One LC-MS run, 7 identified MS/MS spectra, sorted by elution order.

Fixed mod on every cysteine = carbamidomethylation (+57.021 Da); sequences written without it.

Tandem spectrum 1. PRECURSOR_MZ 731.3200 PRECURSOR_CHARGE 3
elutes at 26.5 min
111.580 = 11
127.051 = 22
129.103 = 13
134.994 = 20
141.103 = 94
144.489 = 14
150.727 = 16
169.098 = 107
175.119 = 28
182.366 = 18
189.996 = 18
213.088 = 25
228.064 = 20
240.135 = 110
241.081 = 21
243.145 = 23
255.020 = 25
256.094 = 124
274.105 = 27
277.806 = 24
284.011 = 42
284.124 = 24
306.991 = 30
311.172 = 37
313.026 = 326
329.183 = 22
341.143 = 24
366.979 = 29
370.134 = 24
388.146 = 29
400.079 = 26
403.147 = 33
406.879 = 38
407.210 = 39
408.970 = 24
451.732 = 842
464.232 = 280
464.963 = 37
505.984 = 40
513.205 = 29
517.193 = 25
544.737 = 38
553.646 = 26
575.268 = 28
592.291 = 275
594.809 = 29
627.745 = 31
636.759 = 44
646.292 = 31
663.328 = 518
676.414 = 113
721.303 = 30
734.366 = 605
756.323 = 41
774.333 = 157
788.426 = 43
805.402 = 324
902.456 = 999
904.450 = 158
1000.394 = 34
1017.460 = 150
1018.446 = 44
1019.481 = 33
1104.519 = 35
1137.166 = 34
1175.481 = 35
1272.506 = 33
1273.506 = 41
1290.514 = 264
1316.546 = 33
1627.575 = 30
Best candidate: GSEENKEEGGASDPAAAQGMTR
Conf.: high
Ion assignments: 127.051 -> b2-H2O; 141.103 -> int(PA-CO); 169.098 -> int(PA); 175.119 -> y1; 213.088 -> int(DP); 240.135 -> int(PAA); 243.145 -> int(NK); 256.094 -> b3-H2O; 274.105 -> b3; 284.124 -> int(DPA); 311.172 -> int(PAAA); 403.147 -> b4; 407.210 -> y3; 451.732 -> y9++; 464.232 -> y4; 517.193 -> b5; 544.737 -> b11++; 575.268 -> y5-NH3; 592.291 -> y5; 636.759 -> b13-H2O++; 663.328 -> y6; 734.366 -> y7; 756.323 -> b7-H2O; 774.333 -> b7; 805.402 -> y8; 902.456 -> y9; 1000.394 -> b10-NH3; 1104.519 -> y11; 1175.481 -> b12; 1272.506 -> b13-H2O; 1273.506 -> b13-H2O iso1; 1290.514 -> b13

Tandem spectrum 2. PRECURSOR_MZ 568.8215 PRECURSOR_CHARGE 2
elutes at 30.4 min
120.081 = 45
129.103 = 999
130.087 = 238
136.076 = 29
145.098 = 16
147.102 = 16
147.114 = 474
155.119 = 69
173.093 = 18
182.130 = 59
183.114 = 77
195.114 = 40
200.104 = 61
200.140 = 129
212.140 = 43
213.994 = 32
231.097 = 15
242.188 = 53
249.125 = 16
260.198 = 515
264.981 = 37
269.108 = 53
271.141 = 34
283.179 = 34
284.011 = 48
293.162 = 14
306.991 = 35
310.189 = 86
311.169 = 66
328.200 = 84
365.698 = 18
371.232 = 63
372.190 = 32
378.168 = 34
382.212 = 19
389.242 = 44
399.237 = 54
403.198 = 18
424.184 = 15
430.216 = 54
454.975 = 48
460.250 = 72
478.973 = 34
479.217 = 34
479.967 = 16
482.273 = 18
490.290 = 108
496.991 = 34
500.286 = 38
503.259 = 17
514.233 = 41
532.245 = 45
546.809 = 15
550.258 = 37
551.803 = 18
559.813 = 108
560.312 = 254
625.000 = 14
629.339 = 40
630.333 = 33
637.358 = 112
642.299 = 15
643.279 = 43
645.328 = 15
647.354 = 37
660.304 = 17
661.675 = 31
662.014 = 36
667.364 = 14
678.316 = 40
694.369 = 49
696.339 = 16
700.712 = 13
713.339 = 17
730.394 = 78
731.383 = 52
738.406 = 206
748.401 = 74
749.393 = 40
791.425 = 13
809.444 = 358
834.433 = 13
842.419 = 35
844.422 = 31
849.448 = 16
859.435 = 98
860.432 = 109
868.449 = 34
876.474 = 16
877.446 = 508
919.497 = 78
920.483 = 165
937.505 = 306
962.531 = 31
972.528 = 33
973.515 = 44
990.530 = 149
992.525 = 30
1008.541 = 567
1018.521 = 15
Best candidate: KAQATFTEIK
Conf.: very high
Ion assignments: 120.081 -> F immonium; 129.103 -> y1-H2O; 130.087 -> y1-NH3; 145.098 -> int(AT-CO); 147.114 -> y1; 173.093 -> int(AT); 182.130 -> b2-H2O; 183.114 -> b2-NH3; 200.104 -> int(AQ); 200.140 -> b2; 231.097 -> int(TE); 242.188 -> y2-H2O; 249.125 -> int(TF); 260.198 -> y2; 271.141 -> int(AQA); 310.189 -> b3-H2O; 311.169 -> b3-NH3; 328.200 -> b3; 365.698 -> b7-H2O++; 371.232 -> y3-H2O; 372.190 -> int(AQAT); 378.168 -> int(FTE); 382.212 -> b4-NH3; 389.242 -> y3; 399.237 -> b4; 460.250 -> y8-H2O++; 479.217 -> int(TFTE); 482.273 -> b5-H2O; 490.290 -> y4; 500.286 -> b5; 559.813 -> prec-H2O++; 560.312 -> prec-NH3++; 629.339 -> b6-H2O; 630.333 -> b6-NH3; 637.358 -> y5; 647.354 -> b6; 730.394 -> b7-H2O; 731.383 -> b7-NH3; 738.406 -> y6; 748.401 -> b7; 809.444 -> y7; 849.448 -> a8; 859.435 -> b8-H2O; 877.446 -> b8; 919.497 -> y8-H2O; 920.483 -> y8-NH3; 937.505 -> y8; 962.531 -> a9; 972.528 -> b9-H2O; 990.530 -> b9; 1008.541 -> y9

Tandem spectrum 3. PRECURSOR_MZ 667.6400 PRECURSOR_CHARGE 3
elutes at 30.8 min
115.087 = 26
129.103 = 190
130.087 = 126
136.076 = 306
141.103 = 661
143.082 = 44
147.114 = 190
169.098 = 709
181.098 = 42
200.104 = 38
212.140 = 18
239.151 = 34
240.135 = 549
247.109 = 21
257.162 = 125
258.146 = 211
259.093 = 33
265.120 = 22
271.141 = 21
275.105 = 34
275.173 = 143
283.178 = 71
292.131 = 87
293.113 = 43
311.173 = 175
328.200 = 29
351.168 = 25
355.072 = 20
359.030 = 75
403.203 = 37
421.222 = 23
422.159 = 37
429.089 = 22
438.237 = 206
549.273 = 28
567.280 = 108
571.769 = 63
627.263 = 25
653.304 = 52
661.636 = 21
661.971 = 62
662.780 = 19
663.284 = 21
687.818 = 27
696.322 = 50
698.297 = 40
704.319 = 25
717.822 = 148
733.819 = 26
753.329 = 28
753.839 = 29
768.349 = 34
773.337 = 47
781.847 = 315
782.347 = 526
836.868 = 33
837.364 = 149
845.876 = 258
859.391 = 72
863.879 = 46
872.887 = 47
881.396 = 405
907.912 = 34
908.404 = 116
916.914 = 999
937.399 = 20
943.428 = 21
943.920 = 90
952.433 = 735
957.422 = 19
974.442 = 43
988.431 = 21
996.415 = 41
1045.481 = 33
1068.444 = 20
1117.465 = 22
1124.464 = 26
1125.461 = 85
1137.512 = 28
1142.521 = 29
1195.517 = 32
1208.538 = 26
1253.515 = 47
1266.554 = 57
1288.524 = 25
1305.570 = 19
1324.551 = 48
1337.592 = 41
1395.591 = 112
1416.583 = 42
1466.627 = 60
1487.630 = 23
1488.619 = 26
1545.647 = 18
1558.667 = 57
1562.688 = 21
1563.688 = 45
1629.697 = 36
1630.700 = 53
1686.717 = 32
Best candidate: PAAAQGMTREEYEEYQK
Conf.: very high
Ion assignments: 115.087 -> int(AA-CO); 129.103 -> y1-H2O; 130.087 -> y1-NH3; 136.076 -> Y immonium; 141.103 -> a2; 143.082 -> int(AA); 147.114 -> y1; 169.098 -> b2; 200.104 -> int(AQ); 212.140 -> a3; 240.135 -> b3; 257.162 -> y2-H2O; 258.146 -> y2-NH3; 259.093 -> int(EE); 265.120 -> int(EY-CO); 271.141 -> int(AAQ); 275.105 -> int(EY-H2O); 275.173 -> y2; 283.178 -> a4; 292.131 -> int(YQ); 293.113 -> int(EY); 311.173 -> b4; 421.222 -> b5-H2O; 422.159 -> int(EEY); 438.237 -> y3; 549.273 -> y4-H2O; 567.280 -> y4; 571.769 -> b11++; 653.304 -> b12++; 661.636 -> prec-H2O+++; 661.971 -> prec-NH3+++; 687.818 -> y10++; 696.322 -> y5; 717.822 -> b13++; 753.329 -> y11++; 773.337 -> b14-H2O++; 781.847 -> y12++; 782.347 -> b14++; 836.868 -> y13-H2O++; 837.364 -> y13-NH3++; 845.876 -> y13++; 859.391 -> y6; 863.879 -> b15++; 872.887 -> y14-NH3++; 881.396 -> y14++; 907.912 -> y15-H2O++; 908.404 -> y15-NH3++; 916.914 -> y15++; 943.428 -> y16-H2O++; 943.920 -> y16-NH3++; 952.433 -> y16++; 988.431 -> y7; 1117.465 -> y8; 1562.688 -> y12; 1563.688 -> b14

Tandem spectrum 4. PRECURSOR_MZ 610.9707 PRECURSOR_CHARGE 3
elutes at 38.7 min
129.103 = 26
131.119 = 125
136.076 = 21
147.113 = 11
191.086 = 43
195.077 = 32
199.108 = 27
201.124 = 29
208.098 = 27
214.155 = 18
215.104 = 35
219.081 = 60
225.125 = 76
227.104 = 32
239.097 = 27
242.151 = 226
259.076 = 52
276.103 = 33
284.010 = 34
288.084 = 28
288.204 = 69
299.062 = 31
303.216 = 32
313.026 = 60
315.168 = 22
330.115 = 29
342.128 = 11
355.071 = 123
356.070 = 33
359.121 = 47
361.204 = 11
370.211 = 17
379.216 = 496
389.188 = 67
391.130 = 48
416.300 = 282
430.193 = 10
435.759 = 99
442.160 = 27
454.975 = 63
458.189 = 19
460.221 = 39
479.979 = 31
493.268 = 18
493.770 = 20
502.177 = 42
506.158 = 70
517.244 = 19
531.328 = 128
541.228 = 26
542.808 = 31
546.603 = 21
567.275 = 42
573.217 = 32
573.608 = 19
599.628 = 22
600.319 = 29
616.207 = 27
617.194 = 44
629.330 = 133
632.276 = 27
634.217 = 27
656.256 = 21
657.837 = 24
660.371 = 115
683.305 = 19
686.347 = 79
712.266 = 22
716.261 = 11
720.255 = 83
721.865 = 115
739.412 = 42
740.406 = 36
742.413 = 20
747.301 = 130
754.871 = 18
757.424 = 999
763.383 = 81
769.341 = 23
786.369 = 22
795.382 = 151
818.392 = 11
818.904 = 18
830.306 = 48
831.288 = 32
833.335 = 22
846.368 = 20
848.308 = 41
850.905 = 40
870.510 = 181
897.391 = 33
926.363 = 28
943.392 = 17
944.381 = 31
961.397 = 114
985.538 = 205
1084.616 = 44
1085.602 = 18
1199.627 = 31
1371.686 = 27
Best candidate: IQM(+15.99)AGDDVDLPEDLRK
Conf.: very high
Ion assignments: 129.103 -> y1-H2O; 147.113 -> y1; 191.086 -> int(M(+15.99)A-CO); 199.108 -> int(PE-CO); 214.155 -> a2; 215.104 -> int(DV); 219.081 -> int(M(+15.99)A); 225.125 -> b2-NH3; 227.104 -> int(PE); 242.151 -> b2; 276.103 -> int(QM(+15.99)); 288.084 -> int(GDD); 303.216 -> y2; 359.121 -> int(AGDD); 370.211 -> y6-H2O++; 379.216 -> y6++; 389.188 -> b3; 391.130 -> int(M(+15.99)AGD); 416.300 -> y3; 435.759 -> y7++; 460.221 -> b4; 493.268 -> y8++; 493.770 -> y8++ iso1; 517.244 -> b5; 531.328 -> y4; 542.808 -> y9++; 600.319 -> y10++; 632.276 -> b6; 657.837 -> y11++; 660.371 -> y5; 683.305 -> b7-CH4SO; 686.347 -> y12++; 721.865 -> y13++; 739.412 -> y6-H2O; 740.406 -> y6-NH3; 747.301 -> b7; 757.424 -> y6; 763.383 -> y14-CH4SO++; 786.369 -> y14-H2O++; 795.382 -> y14++; 846.368 -> b8; 850.905 -> y15-NH3++; 870.510 -> y7; 943.392 -> b9-H2O; 944.381 -> b9-NH3; 961.397 -> b9; 985.538 -> y8; 1084.616 -> y9; 1199.627 -> y10; 1371.686 -> y12

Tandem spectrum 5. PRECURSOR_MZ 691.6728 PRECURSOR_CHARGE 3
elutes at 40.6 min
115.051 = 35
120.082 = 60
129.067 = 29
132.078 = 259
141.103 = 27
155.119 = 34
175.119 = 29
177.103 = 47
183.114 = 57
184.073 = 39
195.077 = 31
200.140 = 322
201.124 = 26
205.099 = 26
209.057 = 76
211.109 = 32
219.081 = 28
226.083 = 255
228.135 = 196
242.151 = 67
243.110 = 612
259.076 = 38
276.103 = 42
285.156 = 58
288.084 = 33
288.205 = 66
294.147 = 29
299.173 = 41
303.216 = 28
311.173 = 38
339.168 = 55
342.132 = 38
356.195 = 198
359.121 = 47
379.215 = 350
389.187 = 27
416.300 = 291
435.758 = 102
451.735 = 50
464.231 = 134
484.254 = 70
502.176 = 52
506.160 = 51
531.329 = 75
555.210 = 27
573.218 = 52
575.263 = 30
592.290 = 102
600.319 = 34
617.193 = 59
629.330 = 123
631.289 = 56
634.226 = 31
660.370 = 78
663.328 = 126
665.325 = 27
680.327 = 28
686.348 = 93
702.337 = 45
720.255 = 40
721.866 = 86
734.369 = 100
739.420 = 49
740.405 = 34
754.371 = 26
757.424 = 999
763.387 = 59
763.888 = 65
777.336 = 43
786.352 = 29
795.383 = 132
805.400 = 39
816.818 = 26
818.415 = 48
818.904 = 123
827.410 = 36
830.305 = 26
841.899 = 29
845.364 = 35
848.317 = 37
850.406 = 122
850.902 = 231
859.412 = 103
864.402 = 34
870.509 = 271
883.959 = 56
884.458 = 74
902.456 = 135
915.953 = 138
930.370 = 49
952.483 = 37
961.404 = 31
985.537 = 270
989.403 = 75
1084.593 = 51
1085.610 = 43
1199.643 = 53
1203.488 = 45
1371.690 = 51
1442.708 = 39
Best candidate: NQIQM(+15.99)AGDDVDLPEDLRK
Conf.: very high
Ion assignments: 129.067 -> int(AG); 200.140 -> y3-NH3++; 219.081 -> int(M(+15.99)A); 226.083 -> b2-NH3; 242.151 -> int(QI); 243.110 -> b2; 276.103 -> int(QM(+15.99)); 288.084 -> int(GDD); 303.216 -> y2; 339.168 -> b3-NH3; 342.132 -> int(PED); 356.195 -> b3; 359.121 -> int(AGDD); 379.215 -> y6++; 389.187 -> int(IQM(+15.99)); 416.300 -> y3; 435.758 -> y7++; 484.254 -> b4; 531.329 -> y4; 600.319 -> y10++; 631.289 -> b5; 660.370 -> y5; 686.348 -> y12++; 721.866 -> y13++; 739.420 -> y6-H2O; 740.405 -> y6-NH3; 757.424 -> y6; 763.387 -> y14-CH4SO++; 763.888 -> y14-CH4SO++ iso1; 795.383 -> y14++; 827.410 -> y15-CH4SO++; 850.406 -> y15-H2O++; 850.902 -> y15-NH3++; 859.412 -> y15++; 870.509 -> y7; 883.959 -> y16-CH4SO++; 884.458 -> y16-CH4SO++ iso1; 915.953 -> y16++; 961.404 -> a9; 985.537 -> y8; 989.403 -> b9; 1199.643 -> y10; 1371.690 -> y12; 1442.708 -> y13

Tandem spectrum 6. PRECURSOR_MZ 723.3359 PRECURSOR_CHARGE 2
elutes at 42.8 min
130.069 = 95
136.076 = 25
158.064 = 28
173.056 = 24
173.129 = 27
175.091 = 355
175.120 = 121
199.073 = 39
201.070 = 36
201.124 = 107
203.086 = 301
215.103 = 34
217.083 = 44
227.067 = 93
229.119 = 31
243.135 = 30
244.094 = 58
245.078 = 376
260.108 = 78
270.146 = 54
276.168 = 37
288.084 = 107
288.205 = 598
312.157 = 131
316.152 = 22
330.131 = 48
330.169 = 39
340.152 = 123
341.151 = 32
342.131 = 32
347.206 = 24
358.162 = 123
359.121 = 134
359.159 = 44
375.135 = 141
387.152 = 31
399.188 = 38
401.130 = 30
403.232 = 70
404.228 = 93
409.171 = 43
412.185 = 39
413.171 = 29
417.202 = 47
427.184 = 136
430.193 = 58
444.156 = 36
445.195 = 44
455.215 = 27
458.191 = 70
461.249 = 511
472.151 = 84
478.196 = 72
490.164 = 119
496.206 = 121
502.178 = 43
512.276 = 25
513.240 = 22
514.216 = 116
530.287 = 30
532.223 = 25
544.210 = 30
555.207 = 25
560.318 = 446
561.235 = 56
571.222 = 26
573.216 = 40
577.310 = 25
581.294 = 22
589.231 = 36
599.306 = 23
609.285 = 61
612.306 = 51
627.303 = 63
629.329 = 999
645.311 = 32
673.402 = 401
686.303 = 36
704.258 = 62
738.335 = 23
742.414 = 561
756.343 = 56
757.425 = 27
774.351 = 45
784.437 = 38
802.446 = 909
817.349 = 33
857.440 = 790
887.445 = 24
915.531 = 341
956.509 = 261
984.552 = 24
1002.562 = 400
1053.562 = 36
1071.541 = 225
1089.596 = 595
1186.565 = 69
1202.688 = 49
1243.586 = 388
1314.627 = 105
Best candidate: MAGDDVDLPEDLR
Conf.: very high
Ion assignments: 173.056 -> int(GD); 175.091 -> a2; 175.120 -> y1; 201.124 -> int(DL-CO); 203.086 -> b2; 215.103 -> int(DV); 217.083 -> int(ED-CO); 227.067 -> int(ED-H2O); 229.119 -> int(DL); 244.094 -> int(AGD); 245.078 -> int(ED); 260.108 -> b3; 288.084 -> int(GDD); 288.205 -> y2; 330.131 -> int(DDV); 340.152 -> int(EDL-H2O); 342.131 -> int(PED); 358.162 -> int(EDL); 359.121 -> int(AGDD); 375.135 -> b4; 387.152 -> int(GDDV); 403.232 -> y3; 455.215 -> int(DLPE); 472.151 -> b5-H2O; 490.164 -> b5; 561.235 -> a6; 571.222 -> b6-H2O; 589.231 -> b6; 612.306 -> y5-NH3; 629.329 -> y5; 704.258 -> b7; 742.414 -> y6; 817.349 -> b8; 857.440 -> y7; 956.509 -> y8; 1071.541 -> y9; 1186.565 -> y10; 1243.586 -> y11; 1314.627 -> y12

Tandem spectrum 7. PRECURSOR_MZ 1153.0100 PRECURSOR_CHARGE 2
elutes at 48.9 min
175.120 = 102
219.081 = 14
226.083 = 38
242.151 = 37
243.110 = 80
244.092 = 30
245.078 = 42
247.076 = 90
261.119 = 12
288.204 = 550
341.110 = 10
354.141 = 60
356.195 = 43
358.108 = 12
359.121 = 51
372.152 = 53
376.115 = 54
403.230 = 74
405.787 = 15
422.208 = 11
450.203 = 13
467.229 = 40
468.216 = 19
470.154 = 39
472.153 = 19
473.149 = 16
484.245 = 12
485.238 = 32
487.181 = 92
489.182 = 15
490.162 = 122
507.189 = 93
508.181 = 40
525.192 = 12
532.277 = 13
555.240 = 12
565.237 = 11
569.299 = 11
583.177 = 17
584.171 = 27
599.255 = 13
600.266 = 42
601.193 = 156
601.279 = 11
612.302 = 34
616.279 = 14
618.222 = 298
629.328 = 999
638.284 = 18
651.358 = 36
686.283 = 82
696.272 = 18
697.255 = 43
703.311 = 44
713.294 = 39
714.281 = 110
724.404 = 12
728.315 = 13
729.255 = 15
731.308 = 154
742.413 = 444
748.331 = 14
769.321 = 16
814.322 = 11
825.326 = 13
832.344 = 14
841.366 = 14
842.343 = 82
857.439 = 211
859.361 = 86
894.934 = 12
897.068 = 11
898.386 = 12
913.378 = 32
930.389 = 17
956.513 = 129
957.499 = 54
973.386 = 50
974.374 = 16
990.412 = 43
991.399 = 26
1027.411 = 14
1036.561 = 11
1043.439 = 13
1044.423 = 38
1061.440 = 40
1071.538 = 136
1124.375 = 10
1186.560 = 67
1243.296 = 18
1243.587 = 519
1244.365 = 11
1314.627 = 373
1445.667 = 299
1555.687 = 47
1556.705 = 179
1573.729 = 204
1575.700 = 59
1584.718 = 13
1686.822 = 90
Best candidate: MDENQIQMAGDDVDLPEDLR as its M+1 isotope
Conf.: high
Ion assignments: 175.120 -> y1; 219.081 -> a2; 226.083 -> int(EN-H2O); 242.151 -> int(QI); 243.110 -> int(NQ); 244.092 -> int(EN); 245.078 -> int(DE); 247.076 -> b2; 288.204 -> y2; 341.110 -> int(DEN-H2O); 354.141 -> int(ENQ-H2O); 356.195 -> int(NQI); 358.108 -> b3-H2O; 359.121 -> int(DEN); 372.152 -> int(ENQ); 376.115 -> b3; 403.230 -> y3; 472.153 -> b4-H2O; 485.238 -> int(ENQI); 487.181 -> int(DENQ); 490.162 -> b4; 532.277 -> y4; 601.193 -> b5-NH3; 612.302 -> y5-NH3; 618.222 -> b5; 629.328 -> y5; 703.311 -> a6; 713.294 -> b6-H2O; 714.281 -> b6-NH3; 724.404 -> y6-H2O; 731.308 -> b6; 742.413 -> y6; 841.366 -> b7-H2O; 842.343 -> b7-NH3; 857.439 -> y7; 859.361 -> b7; 956.513 -> y8; 973.386 -> b8-NH3; 990.412 -> b8; 1043.439 -> b9-H2O; 1044.423 -> b9-NH3; 1061.440 -> b9; 1071.538 -> y9; 1186.560 -> y10; 1243.587 -> y11; 1314.627 -> y12; 1445.667 -> y13; 1556.705 -> y14-NH3; 1573.729 -> y14; 1686.822 -> y15

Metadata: The sample comes from Homo sapiens. Fragmentation: HCD.